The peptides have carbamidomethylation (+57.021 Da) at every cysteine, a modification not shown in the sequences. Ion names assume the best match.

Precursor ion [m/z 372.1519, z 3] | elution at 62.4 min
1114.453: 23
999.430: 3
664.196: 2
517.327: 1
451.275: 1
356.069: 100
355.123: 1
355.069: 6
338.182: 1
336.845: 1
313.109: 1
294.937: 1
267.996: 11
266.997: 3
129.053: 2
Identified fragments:
338.182	y2 +YR
451.275	y3 +L
999.430	y7
664.196	b5
1114.453	parent
ID: DFTFDLYR plus a calcium ion in place of two protons (+37.947 Da), site not determined
Est. probability: 0.40
Not ruled out: none of these (0.60)
Neutral mass: 1113.434 Da

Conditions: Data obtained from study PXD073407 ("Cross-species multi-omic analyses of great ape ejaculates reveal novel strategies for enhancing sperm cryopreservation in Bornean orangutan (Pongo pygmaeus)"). Species listed for the study: Pan troglodytes and Pongo pygmaeus. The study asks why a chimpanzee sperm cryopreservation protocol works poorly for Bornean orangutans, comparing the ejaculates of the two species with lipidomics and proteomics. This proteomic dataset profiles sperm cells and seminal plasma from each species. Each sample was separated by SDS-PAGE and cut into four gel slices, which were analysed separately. Experimental condition: material: sperm cells. Proteolysis: trypsin. MS used: Orbitrap Fusion.